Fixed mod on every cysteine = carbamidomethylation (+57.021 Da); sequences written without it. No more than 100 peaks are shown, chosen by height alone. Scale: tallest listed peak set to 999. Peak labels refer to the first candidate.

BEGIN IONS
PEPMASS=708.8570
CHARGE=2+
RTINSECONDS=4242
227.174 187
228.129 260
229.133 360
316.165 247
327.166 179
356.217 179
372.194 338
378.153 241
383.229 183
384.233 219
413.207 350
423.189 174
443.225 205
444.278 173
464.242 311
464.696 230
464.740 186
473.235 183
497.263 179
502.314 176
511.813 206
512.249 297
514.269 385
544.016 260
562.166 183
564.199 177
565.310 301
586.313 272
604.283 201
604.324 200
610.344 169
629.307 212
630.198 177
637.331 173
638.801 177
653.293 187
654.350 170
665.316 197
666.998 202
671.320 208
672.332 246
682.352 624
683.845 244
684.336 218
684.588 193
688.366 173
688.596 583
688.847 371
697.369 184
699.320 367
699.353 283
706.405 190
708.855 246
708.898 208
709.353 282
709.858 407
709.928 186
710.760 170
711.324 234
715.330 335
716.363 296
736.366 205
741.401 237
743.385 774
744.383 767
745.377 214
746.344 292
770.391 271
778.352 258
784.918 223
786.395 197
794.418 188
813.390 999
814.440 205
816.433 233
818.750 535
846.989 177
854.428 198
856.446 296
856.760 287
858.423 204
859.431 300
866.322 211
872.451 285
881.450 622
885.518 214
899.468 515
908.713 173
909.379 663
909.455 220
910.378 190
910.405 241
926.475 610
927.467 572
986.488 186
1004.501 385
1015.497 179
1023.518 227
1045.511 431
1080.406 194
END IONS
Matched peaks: 378.153 y4 | 604.324 y6 | 1004.501 y10 | 228.129 b2 | 413.207 b4 | 682.352 b7 | 813.390 b8 | 926.475 b9 | 473.235 y5-H2O | 586.313 y6-H2O | 986.488 y10-H2O | 665.316 b7-NH3 | 909.455 b9-NH3 | 654.350 a7 | 708.855 parent++ | 709.353 parent++ 13C | 709.858 parent++ 13C2
Rank 1: NIANPTAMLLSASN
Probability correct: 55%
Close rivals: none

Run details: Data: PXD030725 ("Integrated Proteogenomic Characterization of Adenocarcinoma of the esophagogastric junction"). The origin of the sample is Homo sapiens. Experimental condition: material: esophagogastric junction tissue. Protease for the digest: trypsin. Instrument = autoflex.